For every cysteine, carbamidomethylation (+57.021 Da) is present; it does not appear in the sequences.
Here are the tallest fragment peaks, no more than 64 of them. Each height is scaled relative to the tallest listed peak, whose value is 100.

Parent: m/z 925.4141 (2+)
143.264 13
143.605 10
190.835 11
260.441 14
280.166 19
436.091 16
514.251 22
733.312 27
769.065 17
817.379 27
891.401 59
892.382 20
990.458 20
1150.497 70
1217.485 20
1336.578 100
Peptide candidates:
#1 TDPSLWCVSAWNDNGK [0.90]
Mods: only the fixed ones
Error: +1.9 ppm
Explained intensity: 64%
Bonds covered: 5 of 15
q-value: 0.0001
Protein match: Alpha-1,3-mannosyl-glycoprotein 2-beta-N-acetylglucosaminyltransferase (Mgat1, P27808)
Location: 233-248
Protein's organism: Mus musculus
Precursor neutral mass: 1848.814 Da
Residues the ladder does not order: T1-D2, P3-L5, S9-K16
Peak assignments: 514.251 b(5) | 817.379 y(14)^2 | 891.401 y(8) | 990.458 y(9) | 1150.497 y(10) | 1336.578 y(11)

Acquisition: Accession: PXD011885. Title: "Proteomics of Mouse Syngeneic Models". Organism of origin: Mus musculus. Conditions of this sample: strain: 4T1; tumor type: breast cancer; extract: membrane-enriched fraction. The peptides come from proteins digested with trypsin. Instrument: Q Exactive; fragmentation: HCD.